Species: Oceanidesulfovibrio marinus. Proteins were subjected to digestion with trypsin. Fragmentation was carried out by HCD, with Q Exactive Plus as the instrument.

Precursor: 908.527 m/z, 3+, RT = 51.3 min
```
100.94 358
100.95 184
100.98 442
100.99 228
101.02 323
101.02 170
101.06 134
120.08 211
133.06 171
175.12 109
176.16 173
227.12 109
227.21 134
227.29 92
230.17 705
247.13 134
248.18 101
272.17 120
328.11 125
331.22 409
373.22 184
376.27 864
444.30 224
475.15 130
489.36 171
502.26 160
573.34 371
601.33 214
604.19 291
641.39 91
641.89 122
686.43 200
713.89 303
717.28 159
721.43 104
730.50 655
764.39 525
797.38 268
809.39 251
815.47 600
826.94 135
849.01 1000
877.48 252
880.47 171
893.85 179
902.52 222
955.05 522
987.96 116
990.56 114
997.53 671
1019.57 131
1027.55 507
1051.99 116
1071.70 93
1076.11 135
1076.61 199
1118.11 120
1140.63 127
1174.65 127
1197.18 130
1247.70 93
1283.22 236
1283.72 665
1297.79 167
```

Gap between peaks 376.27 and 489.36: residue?
Peak-to-peak difference 113.09; matches leucine or isoleucine (L/I), residue mass 113.08.

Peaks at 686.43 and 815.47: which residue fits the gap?
The separation is 129.04, consistent with glutamate (E) at residue mass 129.04.

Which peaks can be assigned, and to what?
376.27,y1 +K(tmt)
489.36,y2 +I
730.50,y4 +QL
1071.70,y7 +LID
1297.79,y9 +PE
849.01,y13++
955.05,y15++ +PD
1019.57,y16++ +E
1076.11,y17++ +I
1140.63,y18++ +E
1197.18,y19++ +I
331.22,b1 +(tmt)-T
444.30,b2 +I
573.34,b3 +E
686.43,b4 +I
815.47,b5 +E
1027.55,b7 +PD
713.89,b11++
826.94,b13++ +PE
997.53,b16++ +LID
1118.11,b18++ +QL
1174.65,b19++ +I
902.52,precursor-H2O+++
230.17,tag ion
1076.61,y17++ M+1

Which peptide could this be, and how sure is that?
(tmt)-TIEIEPDTAARPELIDQLIK(tmt)
Match probability: 99%

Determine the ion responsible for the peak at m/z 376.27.
Identity of m/z 376.27: y1 - the last residue (K), charge 1+.

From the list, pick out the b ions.
b1, b2, b3, b4, b5, b7, b11, b13, b16, b18 and b19.

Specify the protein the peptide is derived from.
Transmembrane protein (Alph_Pro_TM) (E8L03_12550, A0ABX6NHS3), residues 123 to 142; it is shared, with other genes numbering 1.

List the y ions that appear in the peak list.
y1, y2, y4, y7, y9, y13, y15, y16, y17, y18 and y19.